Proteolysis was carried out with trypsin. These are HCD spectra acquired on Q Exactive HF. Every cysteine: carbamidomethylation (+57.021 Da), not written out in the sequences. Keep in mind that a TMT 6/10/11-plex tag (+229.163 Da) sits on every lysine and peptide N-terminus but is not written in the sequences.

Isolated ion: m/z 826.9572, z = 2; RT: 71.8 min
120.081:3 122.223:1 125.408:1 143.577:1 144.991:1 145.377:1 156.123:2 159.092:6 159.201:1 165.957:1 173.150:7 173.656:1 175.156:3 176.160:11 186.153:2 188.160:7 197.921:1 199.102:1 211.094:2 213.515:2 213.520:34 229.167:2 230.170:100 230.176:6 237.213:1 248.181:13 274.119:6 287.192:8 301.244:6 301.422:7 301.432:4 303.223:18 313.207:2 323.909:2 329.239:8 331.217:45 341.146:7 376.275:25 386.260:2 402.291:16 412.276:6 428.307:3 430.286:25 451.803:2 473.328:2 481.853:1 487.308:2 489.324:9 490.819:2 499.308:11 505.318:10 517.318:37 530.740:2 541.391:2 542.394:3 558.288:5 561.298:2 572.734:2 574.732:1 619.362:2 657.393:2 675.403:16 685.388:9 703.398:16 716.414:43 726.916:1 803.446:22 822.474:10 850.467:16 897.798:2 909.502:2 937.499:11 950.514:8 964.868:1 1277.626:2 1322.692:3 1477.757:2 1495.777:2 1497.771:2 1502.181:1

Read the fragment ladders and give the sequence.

The precursor has m/z 826.9572 and charge 2+, which gives a neutral mass of 1651.900 Da.

With water plus a proton (19.018) as the starting point, the y ladder from the C-terminus reads:
y1 376.275: +357.257 = K(+229.16)
y2 505.318: +129.043 = E
y3 619.362: +114.044 = N
y4 716.414: +97.052 = P
y5 803.446: +87.032 = S
y6 950.514: +147.068 = F
y? 1322.692: +372.178 = perhaps W + W
Last y -> MH+ (whole peptide): 330.22 = T with the terminal +229.16

b series, read from the N-terminus, starting from a proton (1.007):
b1 331.217: +330.210 = T with the terminal +229.16
b2 430.286: +99.069 = V
b3 517.318: +87.032 = S
b4 703.398: +186.080 = W
b5 850.467: +147.069 = F
b6 937.499: +87.032 = S
b? 1277.626: +340.127 = a gap, not read here
The last b ion falls 357.27 short of MH+ minus water, which corresponds to K(+229.16)

So the match is TVSWFSPNEK, and its mass works out to 1651.898 Da.

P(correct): 0.99
Labelled peaks: 230.17 is tag ion | 331.22 is b(1) | 716.41 is y(4) | 517.32 is b(3) | 430.29 is b(2) | 376.28 is y(1) | 803.45 is y(5) | 303.22 is a(1) | 402.29 is a(2) | 703.40 is b(4) | 850.47 is b(5) | 675.40 is a(4) | 499.31 is b(3)-18 | 937.50 is b(6) | 822.47 is a(5) | 505.32 is y(2) | 489.32 is a(3) | 685.39 is b(4)-18 | 950.51 is y(6) | 341.15 is int. PNE | 159.09 is immonium W | 412.28 is b(2)-18 | 274.12 is int. SW | 1322.69 is y(9) | 120.08 is immonium F | 619.36 is y(3) | 487.31 is y(2)-18 | 1277.63 is b(9) | 909.50 is a(6)